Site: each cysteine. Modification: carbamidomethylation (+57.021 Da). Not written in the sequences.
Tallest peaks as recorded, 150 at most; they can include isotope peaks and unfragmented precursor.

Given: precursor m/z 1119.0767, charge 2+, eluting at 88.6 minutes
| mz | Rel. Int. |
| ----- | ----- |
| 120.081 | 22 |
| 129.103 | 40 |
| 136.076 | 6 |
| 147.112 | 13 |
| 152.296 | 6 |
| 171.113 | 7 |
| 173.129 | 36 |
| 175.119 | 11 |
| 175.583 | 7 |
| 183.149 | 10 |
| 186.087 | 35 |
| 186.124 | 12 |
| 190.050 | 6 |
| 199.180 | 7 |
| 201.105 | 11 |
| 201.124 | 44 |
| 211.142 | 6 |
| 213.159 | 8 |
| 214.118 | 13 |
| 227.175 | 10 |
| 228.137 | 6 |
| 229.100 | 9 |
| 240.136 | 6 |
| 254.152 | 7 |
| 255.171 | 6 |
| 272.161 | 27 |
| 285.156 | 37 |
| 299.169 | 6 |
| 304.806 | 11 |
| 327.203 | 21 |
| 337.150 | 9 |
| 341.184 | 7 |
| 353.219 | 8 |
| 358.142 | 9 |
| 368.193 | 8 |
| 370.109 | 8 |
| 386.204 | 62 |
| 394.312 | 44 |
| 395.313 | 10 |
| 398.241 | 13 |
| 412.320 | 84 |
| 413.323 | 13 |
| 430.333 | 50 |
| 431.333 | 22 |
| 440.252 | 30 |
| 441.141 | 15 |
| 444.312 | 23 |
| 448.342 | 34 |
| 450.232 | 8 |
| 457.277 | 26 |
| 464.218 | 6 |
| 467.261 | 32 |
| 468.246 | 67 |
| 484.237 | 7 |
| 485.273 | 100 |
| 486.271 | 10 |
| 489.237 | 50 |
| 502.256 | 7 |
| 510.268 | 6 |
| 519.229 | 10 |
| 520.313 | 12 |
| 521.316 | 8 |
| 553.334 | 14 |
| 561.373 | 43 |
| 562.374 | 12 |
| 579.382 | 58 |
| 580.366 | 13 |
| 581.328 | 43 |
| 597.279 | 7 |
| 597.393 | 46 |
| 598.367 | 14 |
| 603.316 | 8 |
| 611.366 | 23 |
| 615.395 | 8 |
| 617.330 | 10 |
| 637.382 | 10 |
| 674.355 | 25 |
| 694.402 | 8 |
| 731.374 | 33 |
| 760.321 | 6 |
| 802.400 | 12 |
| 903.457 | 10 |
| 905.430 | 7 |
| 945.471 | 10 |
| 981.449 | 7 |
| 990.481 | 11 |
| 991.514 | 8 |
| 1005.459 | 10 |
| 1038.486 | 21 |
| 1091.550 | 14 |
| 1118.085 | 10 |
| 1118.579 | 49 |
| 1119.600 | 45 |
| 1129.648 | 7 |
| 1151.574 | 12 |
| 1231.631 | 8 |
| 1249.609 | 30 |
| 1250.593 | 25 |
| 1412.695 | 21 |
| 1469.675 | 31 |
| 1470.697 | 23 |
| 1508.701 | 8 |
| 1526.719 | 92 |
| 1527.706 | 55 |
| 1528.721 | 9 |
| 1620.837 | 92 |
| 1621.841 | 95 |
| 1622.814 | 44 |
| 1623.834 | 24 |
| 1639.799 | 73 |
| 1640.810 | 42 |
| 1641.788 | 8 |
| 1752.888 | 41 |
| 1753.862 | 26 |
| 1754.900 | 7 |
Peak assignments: 136.076 imm(Y), 171.113 int(LG), 173.129 a2, 186.087 int(AN), 186.124 int(GK), 199.180 int(IL-CO), 201.105 int(PM-CO), 201.124 b2, 213.159 int(VI), 214.118 int(NV), 227.175 int(IL), 229.100 int(PM), 254.152 b3-H2O, 272.161 b3, 285.156 int(ANV), 299.169 int(LAN), 327.203 int(NVI), 358.142 int(PME), 368.193 b4-H2O, 386.204 b4, 398.241 int(LANV), 457.277 a5, 467.261 b5-H2O, 468.246 b5-NH3, 485.273 b5, 489.237 y4, 581.328 b6-NH3, 598.367 b6, 617.330 y5, 674.355 y6, 694.402 b7-NH3, 731.374 y7, 802.400 y8, 903.457 y9, 990.481 y10, 1091.550 y11, 1249.609 y13, 1412.695 y14, 1469.675 y15, 1508.701 y16-H2O, 1526.719 y16, 1620.837 b18, 1621.841 b18 13C, 1639.799 y17, 1640.810 y17 13C, 1752.888 y18
Ranked matches:
1. SLANVILGGYGTTSTAGGKPMEI: confident
Calculated mass: 2236.1409 Da; Organism: Homo sapiens

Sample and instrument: The biological source of the sample is Homo sapiens. The sample: material: liver tissue; method: LC-MS/MS, Q Exactive HF. Fragmentation used: HCD.